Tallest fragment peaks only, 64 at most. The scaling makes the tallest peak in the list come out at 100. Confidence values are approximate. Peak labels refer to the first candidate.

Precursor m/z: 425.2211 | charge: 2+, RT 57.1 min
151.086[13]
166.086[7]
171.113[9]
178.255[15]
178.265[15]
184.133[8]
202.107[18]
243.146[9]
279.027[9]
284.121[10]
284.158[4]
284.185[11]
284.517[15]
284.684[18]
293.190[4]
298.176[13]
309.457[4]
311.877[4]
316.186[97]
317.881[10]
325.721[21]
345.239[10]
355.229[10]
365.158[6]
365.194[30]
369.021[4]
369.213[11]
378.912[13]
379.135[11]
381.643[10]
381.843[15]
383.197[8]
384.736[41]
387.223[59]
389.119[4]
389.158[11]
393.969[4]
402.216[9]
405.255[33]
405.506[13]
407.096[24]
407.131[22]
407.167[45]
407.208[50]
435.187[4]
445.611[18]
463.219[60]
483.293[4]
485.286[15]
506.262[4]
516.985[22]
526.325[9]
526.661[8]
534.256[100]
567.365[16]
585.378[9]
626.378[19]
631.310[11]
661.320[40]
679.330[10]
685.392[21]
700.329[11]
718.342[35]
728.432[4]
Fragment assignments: 316.186 -> y3+; 387.223 -> y4+; 679.330 -> y6+; 171.113 -> b2+; 463.219 -> b4+; 534.256 -> b5+; 631.310 -> b6+; 718.342 -> b7+; 298.176 -> y3-H2O+; 369.213 -> y4-H2O+; 661.320 -> y6-H2O+; 700.329 -> b7-H2O+; 506.262 -> a5+; 435.187 -> AYEA internal
ID: VAYEAPSL
Confidence: 99%
Alternatives: none in contention
Formula: C39H60N8O13
Monoisotopic mass: 848.4280 Da
Mass error: -0.4 ppm
Explained intensity: 39%
From protein: Proteasome subunit beta type-4 (PSMB4, P28070)
Location: 175-182
Organism: Homo sapiens
Precursor neutral mass: 848.428 Da

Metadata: Material from Homo sapiens was analysed. Sample details: material: brain tumor tissue; clinical group: medulloblastoma; extract: HLA class I immunoprecipitation (W6/32). Digestion: none; peptides measured without protease treatment. Acquisition details: instrument Orbitrap Fusion Lumos, fragmentation CID.